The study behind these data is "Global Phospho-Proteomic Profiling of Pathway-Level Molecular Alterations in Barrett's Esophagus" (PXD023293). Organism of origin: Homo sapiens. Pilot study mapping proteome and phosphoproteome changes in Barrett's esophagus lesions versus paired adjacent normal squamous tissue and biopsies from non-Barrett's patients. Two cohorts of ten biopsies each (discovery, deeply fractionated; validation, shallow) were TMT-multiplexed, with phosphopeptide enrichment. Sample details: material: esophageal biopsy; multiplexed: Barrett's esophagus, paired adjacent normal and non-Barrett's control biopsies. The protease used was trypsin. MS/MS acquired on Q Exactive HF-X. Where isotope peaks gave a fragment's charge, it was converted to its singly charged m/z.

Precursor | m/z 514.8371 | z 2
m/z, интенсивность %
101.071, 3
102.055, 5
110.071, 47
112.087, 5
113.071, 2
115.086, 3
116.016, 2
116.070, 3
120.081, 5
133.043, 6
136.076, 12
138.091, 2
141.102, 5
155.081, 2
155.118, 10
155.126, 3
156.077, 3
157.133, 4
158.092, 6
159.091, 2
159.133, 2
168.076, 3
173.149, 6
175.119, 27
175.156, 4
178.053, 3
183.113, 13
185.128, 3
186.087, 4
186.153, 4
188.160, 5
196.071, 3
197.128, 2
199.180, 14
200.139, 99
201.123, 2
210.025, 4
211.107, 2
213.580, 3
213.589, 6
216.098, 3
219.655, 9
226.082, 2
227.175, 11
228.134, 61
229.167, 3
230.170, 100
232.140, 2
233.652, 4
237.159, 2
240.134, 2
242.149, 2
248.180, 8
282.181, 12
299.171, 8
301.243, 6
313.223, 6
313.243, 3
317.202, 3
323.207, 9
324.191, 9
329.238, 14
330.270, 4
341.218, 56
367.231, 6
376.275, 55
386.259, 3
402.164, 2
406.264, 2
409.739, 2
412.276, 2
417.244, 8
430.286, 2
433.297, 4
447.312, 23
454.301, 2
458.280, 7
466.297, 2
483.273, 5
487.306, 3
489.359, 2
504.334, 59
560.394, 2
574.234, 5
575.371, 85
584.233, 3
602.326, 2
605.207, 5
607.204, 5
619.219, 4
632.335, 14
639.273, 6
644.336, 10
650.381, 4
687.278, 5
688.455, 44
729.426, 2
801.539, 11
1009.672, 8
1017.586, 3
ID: NLLLAGAK(tmt) [confident]
Formula: C44[13C]4H86N11[15N]O12
Error: +0.4 ppm
Bond coverage: 6 of 7
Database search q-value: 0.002
Protein's organism: Homo sapiens
Observed mass: 1027.660 Da
Order taken from the database: N1-L2
Peak annotations: 230.170 [whole tag] | 200.139 [a2] | 575.371 [y4] | 228.134 [b2] | 504.334 [y3] | 341.218 [b3] | 376.275 [y1] | 688.455 [y5] | 447.312 [y2] | 199.180 [LL-CO internal] | 227.175 [LL internal] | 801.539 [y6] | 324.191 [b3-NH3] | 323.207 [b3-H2O] | 313.223 [a3] | 157.133 [LA-CO internal] | 487.306 [y3-NH3] | 185.128 [LA internal] | 211.107 [b2-NH3] | 242.149 [LAG internal] | 430.286 [y2-NH3] | 454.301 [b4]